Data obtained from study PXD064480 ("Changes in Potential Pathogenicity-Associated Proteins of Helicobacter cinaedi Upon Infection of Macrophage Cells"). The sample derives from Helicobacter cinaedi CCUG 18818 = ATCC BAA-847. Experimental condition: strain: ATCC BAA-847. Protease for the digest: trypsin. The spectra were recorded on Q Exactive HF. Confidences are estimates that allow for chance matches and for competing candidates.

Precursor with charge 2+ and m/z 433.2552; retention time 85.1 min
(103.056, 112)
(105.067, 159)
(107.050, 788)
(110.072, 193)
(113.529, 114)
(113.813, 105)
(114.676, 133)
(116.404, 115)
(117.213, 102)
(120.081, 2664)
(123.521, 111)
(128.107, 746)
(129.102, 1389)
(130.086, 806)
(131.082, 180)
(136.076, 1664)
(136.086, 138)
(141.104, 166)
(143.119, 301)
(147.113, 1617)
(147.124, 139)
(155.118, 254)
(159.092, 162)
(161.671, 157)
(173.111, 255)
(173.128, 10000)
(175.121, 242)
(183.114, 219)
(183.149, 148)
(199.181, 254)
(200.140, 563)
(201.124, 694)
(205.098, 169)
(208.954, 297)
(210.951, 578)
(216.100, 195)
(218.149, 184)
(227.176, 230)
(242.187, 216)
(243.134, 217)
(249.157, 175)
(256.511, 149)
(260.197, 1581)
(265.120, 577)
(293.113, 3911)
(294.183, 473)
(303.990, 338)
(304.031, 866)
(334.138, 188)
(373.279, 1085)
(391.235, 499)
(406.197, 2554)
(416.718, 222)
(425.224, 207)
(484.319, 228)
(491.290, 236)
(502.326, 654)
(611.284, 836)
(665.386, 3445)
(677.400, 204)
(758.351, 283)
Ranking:
1. SIYELLK, very high
Calculated monoisotopic mass: 864.4957 Da | Source protein: ABC transporter, ATP-binding protein (fecE, A0AAI8MM27) | Taxon: Helicobacter cinaedi | Precursor neutral mass: 864.496 Da | Stretches of unproven order: S1-I2
Fragment ions: y1-H2O 129.102; y1-NH3 130.086; imm Y 136.076; y1 147.113; a2 173.128; b2-H2O 183.114; internal-LL-CO 199.181; b2 201.124; internal-LL 227.176; y2-H2O 242.187; internal-EL 243.134; y2 260.197; internal-YE-CO 265.120; internal-YE 293.113; y3 373.279; internal-IYE 406.197; y4-H2O 484.319; y4 502.326; y5 665.386